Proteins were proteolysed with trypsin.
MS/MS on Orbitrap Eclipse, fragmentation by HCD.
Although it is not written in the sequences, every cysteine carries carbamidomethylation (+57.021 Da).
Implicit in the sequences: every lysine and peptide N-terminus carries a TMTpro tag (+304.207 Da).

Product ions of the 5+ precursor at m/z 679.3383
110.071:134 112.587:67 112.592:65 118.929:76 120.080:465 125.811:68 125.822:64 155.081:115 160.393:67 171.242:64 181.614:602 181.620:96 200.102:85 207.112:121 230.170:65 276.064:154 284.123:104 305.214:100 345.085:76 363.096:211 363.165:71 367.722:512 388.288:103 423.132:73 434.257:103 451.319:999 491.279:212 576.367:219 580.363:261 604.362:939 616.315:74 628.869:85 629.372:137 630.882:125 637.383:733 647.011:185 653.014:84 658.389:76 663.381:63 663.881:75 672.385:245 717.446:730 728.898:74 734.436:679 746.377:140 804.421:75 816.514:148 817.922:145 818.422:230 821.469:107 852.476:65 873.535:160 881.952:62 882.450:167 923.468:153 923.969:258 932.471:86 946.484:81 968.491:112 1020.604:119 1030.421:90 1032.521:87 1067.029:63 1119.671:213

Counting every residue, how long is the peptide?
25 residues in total.

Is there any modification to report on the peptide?
None.

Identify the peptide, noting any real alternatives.
- EGLIVGFVHSMCQTAQSFCDSPGEK	0.99

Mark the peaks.
- y_1, 451.32
- y_2, 580.36
- y_3, 637.38
- y_4, 734.44
- y_4^2, 367.72
- y_5, 821.47
- b_1, 434.26
- b_2, 491.28
- b_3, 604.36
- b_4, 717.45
- b_5, 816.51
- b_6, 873.54
- b_7, 1020.60
- b_8, 1119.67
- b_9^2, 628.87
- b_10^2, 672.39
- b_12^2, 817.92
- b_13^2, 881.95
- b_14^2, 932.47
- b_10-18^2, 663.38
- b_11-18^2, 728.90
- b_14-18^2, 923.47
- b_17-17^2, 1067.03
- a_3, 576.37
- internal PG, 155.08
- internal AQ, 200.10
- internal CD, 276.06
- internal PGE, 284.12
- internal CDS-18, 345.09
- internal CDS, 363.10
- internal QSF, 363.17
- internal FCD, 423.13
- H immonium, 110.07
- F immonium, 120.08
- tag ion, 305.21
- b_10-18^2 iso1, 663.88
- b_12^2 iso1, 818.42
- b_14-18^2 iso1, 923.97